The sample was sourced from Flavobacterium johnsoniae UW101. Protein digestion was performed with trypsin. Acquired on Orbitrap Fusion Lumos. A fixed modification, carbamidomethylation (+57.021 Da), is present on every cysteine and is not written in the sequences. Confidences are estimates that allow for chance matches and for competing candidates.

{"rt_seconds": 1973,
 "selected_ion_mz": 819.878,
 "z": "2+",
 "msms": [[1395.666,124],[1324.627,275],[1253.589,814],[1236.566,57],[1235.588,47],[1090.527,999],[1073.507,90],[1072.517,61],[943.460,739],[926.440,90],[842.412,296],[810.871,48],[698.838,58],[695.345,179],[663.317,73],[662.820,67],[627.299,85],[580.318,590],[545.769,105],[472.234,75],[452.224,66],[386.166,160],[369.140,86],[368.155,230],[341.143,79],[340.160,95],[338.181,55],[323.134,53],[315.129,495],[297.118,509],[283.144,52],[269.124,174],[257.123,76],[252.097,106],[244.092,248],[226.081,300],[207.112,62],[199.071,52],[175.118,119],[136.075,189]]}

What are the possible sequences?
ENAAYFTFDKNYR
Match confidence: 0.99

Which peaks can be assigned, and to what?
136.08 imm(Y), 175.12 y1, 226.08 b2-H2O, 244.09 b2, 257.12 int NAA, 297.12 b3-H2O, 315.13 b3, 338.18 y2, 368.16 b4-H2O, 369.14 b4-NH3, 386.17 b4, 452.22 y3, 472.23 y7++, 545.77 y8++, 580.32 y4, 627.30 y9++, 662.82 y10++, 663.32 y10++ M+1, 695.35 y5, 810.87 precursor-H2O++, 842.41 y6, 926.44 y7-NH3, 943.46 y7, 1072.52 y8-H2O, 1073.51 y8-NH3, 1090.53 y8, 1235.59 y9-H2O, 1236.57 y9-NH3, 1253.59 y9, 1324.63 y10, 1395.67 y11

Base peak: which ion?
m/z 1090.527 is due to y8, that is, the last 8 residues (FTFDKNYR), charge 1+.